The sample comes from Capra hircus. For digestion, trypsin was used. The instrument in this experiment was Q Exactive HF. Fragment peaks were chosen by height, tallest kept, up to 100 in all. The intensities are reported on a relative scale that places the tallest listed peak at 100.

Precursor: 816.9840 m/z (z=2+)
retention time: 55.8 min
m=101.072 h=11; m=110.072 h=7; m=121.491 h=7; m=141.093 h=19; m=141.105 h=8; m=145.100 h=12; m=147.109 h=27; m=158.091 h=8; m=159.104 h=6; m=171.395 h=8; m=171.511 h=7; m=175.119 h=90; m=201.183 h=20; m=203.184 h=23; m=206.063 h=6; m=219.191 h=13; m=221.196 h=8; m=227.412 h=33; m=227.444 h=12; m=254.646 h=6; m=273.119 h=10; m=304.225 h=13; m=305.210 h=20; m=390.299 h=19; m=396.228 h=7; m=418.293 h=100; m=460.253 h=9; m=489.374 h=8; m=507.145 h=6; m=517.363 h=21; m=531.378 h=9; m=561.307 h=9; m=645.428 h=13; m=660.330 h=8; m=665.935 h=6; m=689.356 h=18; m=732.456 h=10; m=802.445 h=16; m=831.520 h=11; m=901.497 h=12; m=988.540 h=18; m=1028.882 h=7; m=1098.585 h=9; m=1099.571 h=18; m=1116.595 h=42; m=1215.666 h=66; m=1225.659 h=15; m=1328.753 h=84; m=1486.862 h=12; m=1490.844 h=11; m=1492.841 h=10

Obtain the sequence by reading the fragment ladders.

The precursor sits at m/z 816.9840 with charge 2+, so the neutral mass is 1631.953 Da.

The y series is read from the C-terminus and starts from water plus a proton (19.018):
y1 175.119: +156.101 = R
y? 460.253: +285.134 = a gap that could be E + R, or V + W
y? 561.307: +101.054 = T
y? 689.356: +128.049 = Q
y? 802.445: +113.089 = L/I
y? 901.497: +99.052 = V
y? 988.540: +87.043 = S
y? 1116.595: +128.055 = Q
y? 1215.666: +99.071 = V
What is left from the last y ion to MH+: 417.29 = L/I with the terminal +304.21

Start at 1.007 (a proton) and follow the b series from the N-terminus:
b1 418.293: +417.286 = L/I with the terminal +304.21
b2 517.363: +99.070 = V
b3 645.428: +128.065 = Q
b4 732.456: +87.028 = S
b5 831.520: +99.064 = V

So far the sequence reads [iTRAQ8plex]-LVQSVLQT<285.134>R, with masses in place of the unread parts. L = Leu or Ile.

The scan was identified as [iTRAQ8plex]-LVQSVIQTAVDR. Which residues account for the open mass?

AVD accounts for the 285.134 gap (calc. 285.132).
Calculated mass 1631.951 Da; observed 1631.953 Da.

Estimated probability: 99%
Marked peaks:
- 101.072: imm. Q
- 158.091: y1-NH3+
- 175.119: y1+
- 273.119: y2-NH3+
- 305.210: tag ion
- 390.299: a1+
- 418.293: b1+
- 460.253: y4+
- 489.374: a2+
- 517.363: b2+
- 561.307: y5+
- 645.428: b3+
- 689.356: y6+
- 732.456: b4+
- 802.445: y7+
- 831.520: b5+
- 901.497: y8+
- 988.540: y9+
- 1098.585: y10-H2O+
- 1099.571: y10-NH3+
- 1116.595: y10+
- 1215.666: y11+